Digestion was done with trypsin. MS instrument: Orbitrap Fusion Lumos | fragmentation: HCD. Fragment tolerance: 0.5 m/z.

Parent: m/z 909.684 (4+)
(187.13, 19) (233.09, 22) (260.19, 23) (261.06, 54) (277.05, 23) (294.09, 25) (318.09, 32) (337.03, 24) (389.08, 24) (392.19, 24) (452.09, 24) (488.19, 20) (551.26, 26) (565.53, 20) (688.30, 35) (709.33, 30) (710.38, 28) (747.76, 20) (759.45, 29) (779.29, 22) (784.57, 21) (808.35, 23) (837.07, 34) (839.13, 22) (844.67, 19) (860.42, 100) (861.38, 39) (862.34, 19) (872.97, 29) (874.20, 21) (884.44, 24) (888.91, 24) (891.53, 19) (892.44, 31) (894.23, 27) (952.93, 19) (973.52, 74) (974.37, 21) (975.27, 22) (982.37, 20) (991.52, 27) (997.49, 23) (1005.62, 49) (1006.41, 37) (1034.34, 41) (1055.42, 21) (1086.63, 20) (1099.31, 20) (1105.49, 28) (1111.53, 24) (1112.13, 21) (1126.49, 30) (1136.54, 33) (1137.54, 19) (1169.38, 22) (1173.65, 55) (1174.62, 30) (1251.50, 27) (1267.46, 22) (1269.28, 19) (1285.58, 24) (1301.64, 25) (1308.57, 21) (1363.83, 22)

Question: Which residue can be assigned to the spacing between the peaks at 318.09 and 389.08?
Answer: The spacing comes out at 70.99. That corresponds to alanine (A), residue mass 71.04.

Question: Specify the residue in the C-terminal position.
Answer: That is lysine (K).

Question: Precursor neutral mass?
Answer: Subtract 1.00728 from the m/z and multiply the result by 4: 3634.707 Da.

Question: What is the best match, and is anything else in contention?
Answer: MEGAM[Oxidation]EDLQDMFIVHSIEEIQSLITAHEQFK
Confidence: 0.90
Next best: MEGAMEDLQDM[Oxidation]FIVHSIEEIQSLITAHEQFK (0.05)
The doubt is over which residue is modified.

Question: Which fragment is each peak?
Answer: a2 = 233.09, b2 = 261.06, y2 = 294.09, b3 = 318.09, b4 = 389.08, y4 = 551.26, y5 = 688.30, y6 = 759.45, y14(2+) = 837.07, y7 = 860.42, y7 M+1 = 861.38, y15-H2O(2+) = 884.44, y24(3+) = 952.93, y8 = 973.52, y8 M+1 = 974.37, b17(2+) = 982.37, y17(2+) = 1005.62, y26(3+) = 1034.34, y18(2+) = 1055.42, y9 = 1086.63, b19(2+) or y19(2+) = 1111.53, b10 = 1136.54, b10 M+1 = 1137.54, y10 = 1173.65, y10 M+1 = 1174.62, b11 = 1267.46, y11 = 1301.64, y22(2+) = 1308.57

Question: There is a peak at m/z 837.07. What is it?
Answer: The ion observed at m/z 837.07 is y14(2+). It represents the last 14 residues (EEIQSLITAHEQFK), charge 2+.

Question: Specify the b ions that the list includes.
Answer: b2, b3, b4, b10, b11 and b17.

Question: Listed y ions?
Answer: y2, y4, y5, y6, y7, y8, y9, y10, y11, y14, y17, y18, y22, y24 and y26.